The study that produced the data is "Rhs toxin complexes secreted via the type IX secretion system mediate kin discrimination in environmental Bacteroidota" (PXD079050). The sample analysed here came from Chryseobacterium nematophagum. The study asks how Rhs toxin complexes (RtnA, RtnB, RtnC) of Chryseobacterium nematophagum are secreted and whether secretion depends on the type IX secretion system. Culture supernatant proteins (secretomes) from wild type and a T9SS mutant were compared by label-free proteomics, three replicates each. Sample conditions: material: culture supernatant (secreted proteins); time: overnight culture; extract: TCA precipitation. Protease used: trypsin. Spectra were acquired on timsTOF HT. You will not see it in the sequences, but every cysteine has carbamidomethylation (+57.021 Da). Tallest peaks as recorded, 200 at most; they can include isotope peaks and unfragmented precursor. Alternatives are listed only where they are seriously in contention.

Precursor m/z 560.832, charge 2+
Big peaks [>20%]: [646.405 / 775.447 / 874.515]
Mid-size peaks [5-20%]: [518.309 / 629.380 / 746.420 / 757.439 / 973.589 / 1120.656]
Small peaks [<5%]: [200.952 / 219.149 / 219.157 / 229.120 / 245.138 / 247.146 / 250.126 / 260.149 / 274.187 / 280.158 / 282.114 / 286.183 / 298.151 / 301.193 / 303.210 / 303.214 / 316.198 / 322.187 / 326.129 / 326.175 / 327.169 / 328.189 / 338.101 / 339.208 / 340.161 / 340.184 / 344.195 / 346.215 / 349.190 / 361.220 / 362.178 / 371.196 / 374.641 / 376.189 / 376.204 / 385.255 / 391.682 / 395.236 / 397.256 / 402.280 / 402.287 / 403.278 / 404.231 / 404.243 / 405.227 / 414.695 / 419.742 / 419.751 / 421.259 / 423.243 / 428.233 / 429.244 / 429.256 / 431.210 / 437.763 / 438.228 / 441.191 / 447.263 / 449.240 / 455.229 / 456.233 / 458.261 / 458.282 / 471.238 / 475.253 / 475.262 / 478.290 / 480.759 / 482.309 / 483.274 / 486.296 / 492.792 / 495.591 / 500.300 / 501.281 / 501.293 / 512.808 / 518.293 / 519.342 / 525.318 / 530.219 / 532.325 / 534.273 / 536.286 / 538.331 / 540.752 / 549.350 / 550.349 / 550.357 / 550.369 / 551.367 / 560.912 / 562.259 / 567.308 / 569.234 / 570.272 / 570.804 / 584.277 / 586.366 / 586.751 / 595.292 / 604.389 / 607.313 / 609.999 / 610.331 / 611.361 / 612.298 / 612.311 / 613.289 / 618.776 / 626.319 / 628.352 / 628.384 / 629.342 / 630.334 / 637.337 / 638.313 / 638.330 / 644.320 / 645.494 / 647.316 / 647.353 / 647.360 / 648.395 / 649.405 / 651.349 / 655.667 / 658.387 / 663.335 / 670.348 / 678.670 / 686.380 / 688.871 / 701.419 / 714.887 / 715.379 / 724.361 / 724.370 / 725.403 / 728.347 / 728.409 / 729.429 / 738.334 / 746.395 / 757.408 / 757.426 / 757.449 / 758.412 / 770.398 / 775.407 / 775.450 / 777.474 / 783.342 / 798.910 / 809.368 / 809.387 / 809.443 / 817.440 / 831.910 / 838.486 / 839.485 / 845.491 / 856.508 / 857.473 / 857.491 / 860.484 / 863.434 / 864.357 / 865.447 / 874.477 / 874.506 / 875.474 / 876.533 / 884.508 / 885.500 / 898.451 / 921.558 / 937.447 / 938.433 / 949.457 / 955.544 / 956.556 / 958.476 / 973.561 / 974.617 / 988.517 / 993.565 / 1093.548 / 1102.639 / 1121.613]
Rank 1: FVVEPFVRK [99%]
Modifications: none; Calculated mass: 1119.6441 Da; Cleavages seen: 7 of 8; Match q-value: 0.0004; Measured neutral mass: 1119.649 Da; Specificity: one end was not made by the enzyme; Order not fixed by the main ion series: R8-K9
Assigned peaks:
303.214: y2
402.280: y3
549.350: y4
646.405: y5
775.447: y6
874.515: y7
437.763: y7^2
973.589: y8
247.146: b2
346.215: b3
475.253: b4
286.183: y2-NH3
385.255: y3-NH3
532.325: y4-NH3
629.380: y5-NH3
757.439: y6-H2O
856.508: y7-H2O
857.491: y7-NH3
429.244: y7-NH3^2
478.290: y8-H2O^2
219.149: a2
447.263: a4
1120.656: p
229.120: internal VE
328.189: internal VVE
344.195: internal PFV
500.300: internal PFVR
550.349: y4 M+1
550.357: y4 M+1